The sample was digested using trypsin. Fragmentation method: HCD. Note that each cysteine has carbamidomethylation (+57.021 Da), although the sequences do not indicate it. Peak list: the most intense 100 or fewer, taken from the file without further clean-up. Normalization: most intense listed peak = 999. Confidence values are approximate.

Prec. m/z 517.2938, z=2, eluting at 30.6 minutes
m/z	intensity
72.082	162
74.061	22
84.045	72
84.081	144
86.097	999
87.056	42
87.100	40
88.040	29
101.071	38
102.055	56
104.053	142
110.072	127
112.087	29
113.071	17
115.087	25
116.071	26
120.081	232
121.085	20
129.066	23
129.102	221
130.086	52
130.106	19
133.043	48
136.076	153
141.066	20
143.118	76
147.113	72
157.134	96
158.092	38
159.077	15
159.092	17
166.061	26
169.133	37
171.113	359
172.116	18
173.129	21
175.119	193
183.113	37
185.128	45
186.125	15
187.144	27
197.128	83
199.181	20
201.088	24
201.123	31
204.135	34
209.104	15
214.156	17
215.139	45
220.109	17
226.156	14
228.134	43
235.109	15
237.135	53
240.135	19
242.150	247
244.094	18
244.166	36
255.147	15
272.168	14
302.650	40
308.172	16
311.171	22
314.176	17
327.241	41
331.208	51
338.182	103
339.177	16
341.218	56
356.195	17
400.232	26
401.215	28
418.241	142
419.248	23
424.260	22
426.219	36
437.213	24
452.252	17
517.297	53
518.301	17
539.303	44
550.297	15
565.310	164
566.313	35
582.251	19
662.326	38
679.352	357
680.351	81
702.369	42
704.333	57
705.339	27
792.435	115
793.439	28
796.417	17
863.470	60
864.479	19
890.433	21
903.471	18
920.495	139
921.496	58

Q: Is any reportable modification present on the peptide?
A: No.

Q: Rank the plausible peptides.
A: LGALNFSGVR (prob. 0.99)

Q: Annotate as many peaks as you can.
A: 72.082: Imm-V | 86.097: Imm-L/I | 87.056: Imm-N | 87.100: Imm-L/I+i | 101.071: int(GA-28) | 112.087: Imm-R-17 | 120.081: Imm-F | 121.085: Imm-F+i | 129.066: int(GA) | 143.118: a2 | 157.134: int(AL-28) | 158.092: y1-17 | 171.113: b2 | 172.116: b2+i | 175.119: y1 | 185.128: int(AL) | 214.156: a3 | 228.134: int(LN) | 235.109: int(FS) | 242.150: b3 | 331.208: y3 | 356.195: int(GALN) | 400.232: y4-18 | 401.215: y4-17 | 418.241: y4 | 419.248: y4+i | 452.252: b5-17 | 565.310: y5 | 566.313: y5+i | 662.326: y6-17 | 679.352: y6 | 680.351: y6+i | 792.435: y7 | 793.439: y7+i | 863.470: y8 | 864.479: y8+i | 903.471: y9-17 | 920.495: y9 | 921.496: y9+i
Another precursor seems to contribute: VHAELLGMYLNHR [z=3] - 237.135: b2 | 308.172: b3 | 426.219: y3 | 437.213: b4 | 539.303: y4 | 550.297: b5 | 702.369: y5 | 890.433: y7